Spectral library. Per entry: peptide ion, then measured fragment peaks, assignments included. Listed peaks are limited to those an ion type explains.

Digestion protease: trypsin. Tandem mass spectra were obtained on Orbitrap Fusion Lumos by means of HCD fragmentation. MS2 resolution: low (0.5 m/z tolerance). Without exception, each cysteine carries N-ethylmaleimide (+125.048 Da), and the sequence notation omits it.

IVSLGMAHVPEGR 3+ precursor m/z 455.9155
175.1	5	y1
185.2	29	a2
213.2	14	b2
300.3	5	b3
343.0	9	y3-H2O
449.8	11	p-H2O³⁺
458.1	16	y4
477.1	16	y9²⁺
533.6	9	y10²⁺
557.1	7	y5
568.1	17	b11²⁺ or y11-H2O²⁺
577.3	100	y11²⁺
626.8	24	y12²⁺
694.2	9	y6
765.2	8	y7
How sure: very strong, 99%

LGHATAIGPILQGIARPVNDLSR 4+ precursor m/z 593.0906
409.7	12	b9²⁺
442.8	10	y12³⁺
452.1	17	a5
466.2	17	b10²⁺
480.1	10	b5
522.8	8	b11²⁺
570.7	8	y10²⁺
599.3	82	y11²⁺
654.5	9	y12-H2O²⁺
663.5	100	y12²⁺
720.2	32	y13²⁺
776.5	10	y14²⁺ or b16-H2O²⁺
853.4	11	y16²⁺
931.2	21	b10
932.3	7	b10 M+1
1044.5	4	b11
How sure: very strong, 99%

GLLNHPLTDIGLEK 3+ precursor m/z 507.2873
143.1	32	a2
171.0	12	b2
284.1	2	b3
365.0	12	b7-NH3²⁺
446.2	5	y4
493.2	5	y9²⁺
559.2	6	y5
561.8	14	y10²⁺
618.8	32	y11²⁺
666.7	17	y12-H2O²⁺ or y12-NH3²⁺
675.3	100	y12²⁺
985.5	24	y9
How sure: very strong, 99%

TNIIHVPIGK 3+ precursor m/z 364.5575
110.0	18	imm H
147.1	9	y1
204.1	31	y2
207.8	18	y4²⁺
216.1	20	b2
290.1	9	b5²⁺
317.2	15	y3
325.7	68	y6²⁺
329.2	9	b3
382.3	41	y7²⁺
396.2	8	y4-H2O
414.2	100	y4
438.8	20	y8²⁺
495.9	28	y9²⁺
513.1	30	y5
579.1	14	b5
650.1	34	y6
763.2	17	y7
How sure: very strong, 99%

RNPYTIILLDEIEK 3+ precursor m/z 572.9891
147.1	4	y1
266.0	2	b4²⁺
276.1	4	y2
307.6	8	b5-H2O²⁺
350.1	4	b3-H2O
364.1	19	b6-H2O²⁺
373.3	15	b6²⁺
389.1	3	y3
429.8	30	b7²⁺
486.5	19	y8²⁺ or b8²⁺
518.1	5	y4
531.2	5	b4
614.1	13	b5-H2O
632.1	36	b5
633.1	38	y5
634.2	4	y5 M+1
665.0	2	b11²⁺
717.3	12	a6
745.1	94	b6
858.2	38	b7
859.4	100	y7
972.4	39	y8
1186.5	3	y10
How sure: very strong, 99%

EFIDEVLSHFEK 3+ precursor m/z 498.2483
147.0	3	y1
249.1	8	a2
277.1	3	b2
367.2	8	b6²⁺
380.8	8	y6²⁺
406.1	23	y3-NH3 or y10³⁺
423.2	3	y3
430.2	13	y7²⁺
485.8	9	y8-H2O²⁺
494.6	17	y8²⁺
552.2	100	y9²⁺
560.4	3	y4
608.7	41	y10²⁺
How sure: very strong, 99%